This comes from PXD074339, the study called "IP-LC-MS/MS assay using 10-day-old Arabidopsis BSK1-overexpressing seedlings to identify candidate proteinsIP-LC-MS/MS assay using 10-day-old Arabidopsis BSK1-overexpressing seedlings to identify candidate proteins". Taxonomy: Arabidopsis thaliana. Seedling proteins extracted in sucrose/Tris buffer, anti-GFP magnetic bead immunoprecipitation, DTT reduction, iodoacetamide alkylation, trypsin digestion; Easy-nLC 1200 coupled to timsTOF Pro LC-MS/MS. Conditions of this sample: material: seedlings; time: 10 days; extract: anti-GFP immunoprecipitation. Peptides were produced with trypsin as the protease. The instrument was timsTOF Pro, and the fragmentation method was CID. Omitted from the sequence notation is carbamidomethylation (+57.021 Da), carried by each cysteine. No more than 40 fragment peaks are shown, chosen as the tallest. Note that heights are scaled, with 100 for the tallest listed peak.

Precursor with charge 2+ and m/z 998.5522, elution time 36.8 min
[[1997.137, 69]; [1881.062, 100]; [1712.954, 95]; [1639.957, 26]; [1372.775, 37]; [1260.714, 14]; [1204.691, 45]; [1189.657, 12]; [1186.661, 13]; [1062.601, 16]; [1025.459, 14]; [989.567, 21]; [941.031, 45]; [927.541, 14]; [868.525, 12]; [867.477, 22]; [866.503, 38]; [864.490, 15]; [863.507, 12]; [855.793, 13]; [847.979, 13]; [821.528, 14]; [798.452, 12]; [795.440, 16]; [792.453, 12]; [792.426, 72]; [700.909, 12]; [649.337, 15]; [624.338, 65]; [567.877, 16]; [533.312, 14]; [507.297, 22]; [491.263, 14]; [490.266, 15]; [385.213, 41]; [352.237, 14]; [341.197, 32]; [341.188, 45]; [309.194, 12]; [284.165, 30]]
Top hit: LAKGPGGDVAPVAAPAPAATPAP
Probability: 0.90
Modified residues: none
Bonds covered: 7 of 22
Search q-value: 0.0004
Specificity: one end was not made by the enzyme
Fragment ions:
y3: 284.165
internal-PAAT: 341.188
b4-H2O: 352.237
y4: 385.213
b6-NH3: 507.297
y7: 624.338
y9: 792.426
b9: 795.440
b20-H2O 2+: 847.979
b22 2+: 941.031
prec-H2O 2+: 989.567
b12: 1062.601
b14-H2O: 1186.661
b14: 1204.691
b16: 1372.775
b20: 1712.954
b22: 1881.062